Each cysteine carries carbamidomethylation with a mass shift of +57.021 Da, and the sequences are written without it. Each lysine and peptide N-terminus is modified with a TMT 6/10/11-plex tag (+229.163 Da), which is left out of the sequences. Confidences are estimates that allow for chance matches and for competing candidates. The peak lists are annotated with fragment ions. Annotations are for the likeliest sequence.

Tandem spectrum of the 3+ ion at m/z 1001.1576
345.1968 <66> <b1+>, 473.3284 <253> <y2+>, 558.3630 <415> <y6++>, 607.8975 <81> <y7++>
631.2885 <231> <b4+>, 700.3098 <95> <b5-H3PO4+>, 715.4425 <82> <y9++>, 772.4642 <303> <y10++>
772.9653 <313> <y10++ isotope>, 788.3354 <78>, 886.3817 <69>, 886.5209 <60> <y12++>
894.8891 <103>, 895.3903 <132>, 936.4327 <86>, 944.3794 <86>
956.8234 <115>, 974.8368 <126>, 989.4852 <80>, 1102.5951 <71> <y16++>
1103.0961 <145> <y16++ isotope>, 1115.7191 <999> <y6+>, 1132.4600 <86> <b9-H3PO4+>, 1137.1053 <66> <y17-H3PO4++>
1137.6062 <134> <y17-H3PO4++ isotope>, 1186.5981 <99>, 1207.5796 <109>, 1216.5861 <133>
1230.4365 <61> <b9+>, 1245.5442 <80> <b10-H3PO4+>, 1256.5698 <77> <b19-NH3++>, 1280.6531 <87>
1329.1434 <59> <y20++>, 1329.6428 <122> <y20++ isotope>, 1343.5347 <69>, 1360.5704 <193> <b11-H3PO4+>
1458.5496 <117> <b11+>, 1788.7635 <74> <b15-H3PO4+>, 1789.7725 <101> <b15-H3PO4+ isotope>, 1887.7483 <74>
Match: DGNDS(+79.97)SSEELDNTNVPTSKPK
Posterior probability: 80%
Lower-ranked matches: DGNDSSS(+79.97)EELDNTNVPTSKPK 10%; DGNDSS(+79.97)SEELDNTNVPTSKPK 10%
Localization is not certain.
Taxon: Plasmodium falciparum

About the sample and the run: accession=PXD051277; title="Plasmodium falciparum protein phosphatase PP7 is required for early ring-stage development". The sample was prepared from Plasmodium falciparum 3D7. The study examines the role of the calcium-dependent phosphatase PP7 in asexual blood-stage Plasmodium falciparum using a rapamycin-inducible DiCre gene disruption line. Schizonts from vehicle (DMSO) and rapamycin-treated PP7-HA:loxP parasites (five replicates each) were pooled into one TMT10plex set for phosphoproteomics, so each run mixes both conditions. Sample details: strain: 3D7 DiCre PP7-HA:loxP; material: schizonts (saponin-lysed parasite pellet); medium: RPMI 1640 with Albumax II in human erythrocytes; extract: SMOAC phosphopeptide enrichment, basic reversed-phase fractionation; tmt channels: vehicle (DMSO) vs rapamycin-induced PP7 disruption, 5 each; fraction: fraction 4. Digested with trypsin. Fragment spectra were generated by CID and measured on Orbitrap Eclipse.